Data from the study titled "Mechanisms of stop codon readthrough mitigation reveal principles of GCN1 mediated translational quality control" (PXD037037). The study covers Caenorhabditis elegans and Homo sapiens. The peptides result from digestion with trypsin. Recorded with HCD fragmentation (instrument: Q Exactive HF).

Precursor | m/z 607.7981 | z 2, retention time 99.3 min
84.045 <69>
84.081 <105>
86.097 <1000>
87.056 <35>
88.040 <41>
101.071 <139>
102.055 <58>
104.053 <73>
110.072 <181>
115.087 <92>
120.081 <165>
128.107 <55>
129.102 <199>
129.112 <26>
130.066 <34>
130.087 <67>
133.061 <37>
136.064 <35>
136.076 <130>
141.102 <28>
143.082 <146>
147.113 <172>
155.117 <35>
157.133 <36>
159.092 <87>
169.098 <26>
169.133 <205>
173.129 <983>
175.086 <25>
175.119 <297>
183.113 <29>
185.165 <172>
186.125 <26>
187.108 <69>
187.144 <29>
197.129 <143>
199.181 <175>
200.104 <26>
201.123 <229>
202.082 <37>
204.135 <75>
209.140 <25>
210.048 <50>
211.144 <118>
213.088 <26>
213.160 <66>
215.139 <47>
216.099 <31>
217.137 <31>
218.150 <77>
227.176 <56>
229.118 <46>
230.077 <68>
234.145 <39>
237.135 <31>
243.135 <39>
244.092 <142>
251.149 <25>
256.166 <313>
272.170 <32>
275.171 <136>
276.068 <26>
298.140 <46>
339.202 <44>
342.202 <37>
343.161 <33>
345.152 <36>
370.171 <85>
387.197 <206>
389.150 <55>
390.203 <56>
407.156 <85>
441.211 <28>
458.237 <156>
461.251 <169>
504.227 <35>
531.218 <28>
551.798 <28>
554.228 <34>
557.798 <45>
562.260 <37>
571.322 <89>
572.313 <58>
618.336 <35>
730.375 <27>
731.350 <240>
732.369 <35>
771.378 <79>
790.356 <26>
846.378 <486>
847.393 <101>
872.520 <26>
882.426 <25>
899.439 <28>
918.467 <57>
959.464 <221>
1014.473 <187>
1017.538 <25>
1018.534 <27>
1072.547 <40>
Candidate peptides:
- TVDQYFWGAK	99%
Mods: none | Error: +4.0 ppm | Matched intensity: 33% | Bond coverage: 7 of 9 | Source protein: Alpha-mannosidase (aman-1, Q20829) | Protein's organism: Caenorhabditis elegans | Measured neutral mass: 1213.582 Da
What each peak is:
* 84.045 = immonium Q-NH3
* 84.081 = immonium K-NH3
* 88.040 = immonium D
* 101.071 = immonium Q
* 120.081 = immonium F
* 129.102 = y1-H2O
* 130.087 = y1-NH3
* 136.076 = immonium Y
* 147.113 = y1
* 159.092 = immonium W
* 173.129 = a2
* 183.113 = b2-H2O
* 201.123 = b2
* 218.150 = y2
* 275.171 = y3
* 298.140 = b3-H2O
* 343.161 = internal VDQ
* 407.156 = internal DQY
* 461.251 = y4
* 554.228 = internal DQYF
* 771.378 = y6
* 899.439 = y7
* 1014.473 = y8